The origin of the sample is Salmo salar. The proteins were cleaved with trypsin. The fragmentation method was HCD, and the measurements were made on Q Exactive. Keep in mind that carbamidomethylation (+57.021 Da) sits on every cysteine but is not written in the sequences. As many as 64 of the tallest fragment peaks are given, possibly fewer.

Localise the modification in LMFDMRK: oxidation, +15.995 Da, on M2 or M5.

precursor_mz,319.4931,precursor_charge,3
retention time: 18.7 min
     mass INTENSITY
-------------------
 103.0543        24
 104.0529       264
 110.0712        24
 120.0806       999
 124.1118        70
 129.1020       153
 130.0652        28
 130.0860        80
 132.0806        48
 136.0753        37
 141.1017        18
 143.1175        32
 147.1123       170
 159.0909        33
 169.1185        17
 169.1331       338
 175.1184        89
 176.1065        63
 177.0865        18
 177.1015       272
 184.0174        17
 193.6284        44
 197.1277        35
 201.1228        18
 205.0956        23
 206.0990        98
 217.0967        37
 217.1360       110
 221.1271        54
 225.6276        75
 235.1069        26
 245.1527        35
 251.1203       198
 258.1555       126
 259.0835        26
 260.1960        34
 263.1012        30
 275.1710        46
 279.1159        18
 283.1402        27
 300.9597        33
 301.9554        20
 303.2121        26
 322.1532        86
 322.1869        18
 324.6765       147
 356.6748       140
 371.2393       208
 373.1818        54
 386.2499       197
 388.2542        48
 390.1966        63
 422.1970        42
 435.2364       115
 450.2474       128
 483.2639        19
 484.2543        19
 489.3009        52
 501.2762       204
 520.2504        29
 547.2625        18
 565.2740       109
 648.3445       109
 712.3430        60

A modification at M5 accounts for y5^2+ at 356.6748, y3 at 450.2474 and y4 at 565.2740, whereas one at M2 does not. The location is M5: LMFDM[Oxidation]RK.

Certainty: very strong, 99%
Peak identities: imm. M at 104.0529 | imm. F at 120.0806 | y1-H2O at 129.1020 | y1-NH3 at 130.0860 | y1 at 147.1123 | y3-CH4SO^2+ at 193.6284 | a2 at 217.1360 | y3^2+ at 225.6276 | y4^2+ at 283.1402 | y2 at 303.2121 | y5-CH4SO^2+ at 324.6765 | y5^2+ at 356.6748 | y3-CH4SO at 386.2499 | y6-CH4SO^2+ at 390.1966 | y6^2+ at 422.1970 | y3 at 450.2474 | y4-CH4SO at 501.2762 | y4-H2O at 547.2625 | y4 at 565.2740 | y5-CH4SO at 648.3445 | y5 at 712.3430